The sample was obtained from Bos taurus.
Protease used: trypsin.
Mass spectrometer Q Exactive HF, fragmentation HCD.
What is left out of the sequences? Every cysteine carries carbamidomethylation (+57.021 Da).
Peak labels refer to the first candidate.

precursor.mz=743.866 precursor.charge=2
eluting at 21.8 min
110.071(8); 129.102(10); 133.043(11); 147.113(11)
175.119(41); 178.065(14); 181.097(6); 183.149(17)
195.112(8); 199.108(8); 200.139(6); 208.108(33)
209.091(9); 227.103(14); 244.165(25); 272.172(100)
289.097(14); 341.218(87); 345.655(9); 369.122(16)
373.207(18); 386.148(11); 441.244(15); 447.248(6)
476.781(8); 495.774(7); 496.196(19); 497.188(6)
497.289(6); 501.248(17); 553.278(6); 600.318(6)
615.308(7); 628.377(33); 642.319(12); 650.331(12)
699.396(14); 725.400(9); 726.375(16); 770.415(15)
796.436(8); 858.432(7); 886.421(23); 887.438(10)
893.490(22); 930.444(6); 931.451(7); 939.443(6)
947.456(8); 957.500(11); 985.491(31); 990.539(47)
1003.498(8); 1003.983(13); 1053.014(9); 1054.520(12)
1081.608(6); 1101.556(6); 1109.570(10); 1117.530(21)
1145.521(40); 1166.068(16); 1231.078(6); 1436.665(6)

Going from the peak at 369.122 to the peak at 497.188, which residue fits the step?
Delta = 128.066; match: glutamine (Q) (residue mass 128.059).

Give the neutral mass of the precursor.
Evaluating 2 × (m/z − 1.00728) gives 1485.717 Da.

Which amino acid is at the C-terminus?
The residue is lysine (K).

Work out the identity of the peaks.
341.218 = y3; 990.539 = y9; 244.165 = y2; 893.490 = y8; 501.248 = y4; 369.122 = b3; 650.331 = internal-PPPVVC; 147.113 = y1; 133.043 = C(cam) immonium; 386.148 = internal-PCQ; 129.102 = y1-H2O; 209.091 = b2; 796.436 = y7; 495.774 = y9^2; 497.188 = b4; 447.248 = y8^2; 600.318 = y5; 181.097 = a2; 553.278 = internal-PPVVC

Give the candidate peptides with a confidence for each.
1. [Gln->pyro-Glu]-QPCQPPPVVCPPK: confident, 99%

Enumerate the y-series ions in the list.
y1, y2, y3, y4, y5, y7, y8 and y9.